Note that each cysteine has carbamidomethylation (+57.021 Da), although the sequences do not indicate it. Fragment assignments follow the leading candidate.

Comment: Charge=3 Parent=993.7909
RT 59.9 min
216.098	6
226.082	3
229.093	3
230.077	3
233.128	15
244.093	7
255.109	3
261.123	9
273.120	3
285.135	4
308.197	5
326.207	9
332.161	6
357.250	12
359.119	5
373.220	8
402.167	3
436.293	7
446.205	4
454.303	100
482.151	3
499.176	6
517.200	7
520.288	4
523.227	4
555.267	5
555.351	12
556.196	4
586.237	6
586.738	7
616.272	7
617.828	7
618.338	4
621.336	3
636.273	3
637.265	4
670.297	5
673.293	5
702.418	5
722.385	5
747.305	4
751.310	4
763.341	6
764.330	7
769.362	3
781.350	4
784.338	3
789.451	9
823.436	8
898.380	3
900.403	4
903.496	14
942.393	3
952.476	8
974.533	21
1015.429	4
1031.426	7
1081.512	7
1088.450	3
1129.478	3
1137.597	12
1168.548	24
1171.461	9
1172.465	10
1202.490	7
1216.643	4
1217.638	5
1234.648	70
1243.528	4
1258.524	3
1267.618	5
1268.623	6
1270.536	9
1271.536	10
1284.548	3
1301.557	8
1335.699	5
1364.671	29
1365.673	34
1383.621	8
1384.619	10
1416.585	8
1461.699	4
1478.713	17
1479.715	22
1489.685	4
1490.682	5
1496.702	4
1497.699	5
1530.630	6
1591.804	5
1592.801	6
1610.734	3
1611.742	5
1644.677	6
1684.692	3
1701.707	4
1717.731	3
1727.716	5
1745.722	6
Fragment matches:
216.10 → internal TN
226.08 → internal NE-H2O
229.09 → internal NN
230.08 → internal DN
233.13 → internal PY-CO
244.09 → internal NE
255.11 → b3-H2O
261.12 → internal PY
273.12 → b3
285.14 → internal FH
308.20 → internal PPI
332.16 → internal PYA
357.25 → y3
359.12 → internal NED
402.17 → b4
436.29 → y4-H2O
446.21 → internal PYAN
454.30 → y4
499.18 → b5-H2O
555.35 → y5
617.83 → y11++
702.42 → y6
747.31 → b7
789.45 → y7
903.50 → y8
974.53 → y9
1031.43 → b9
1088.45 → b10
1137.60 → y10
1202.49 → b11
1216.64 → y11-H2O
1217.64 → y11-H2O M+1
1234.65 → y11
1301.56 → b12
1335.70 → y12
1416.59 → b13
1530.63 → b14
1644.68 → b15
1717.73 → a16
1727.72 → b16-H2O
1745.72 → b16
What it could be:
- GTNEDMVFHGNVDNNTPYANSFTPPIK (99%)
Modified residues: none; Chemical formula: C130H191N35O44S; Monoisotopic mass: 2978.3505 Da; Precursor mass error: +0.1 ppm; Bond coverage: 19 of 26

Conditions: Origin (species): Ovis aries. Experimental condition: strain: hair sheep. Protein cleavage by trypsin. Note that the instrument was Q Exactive Plus.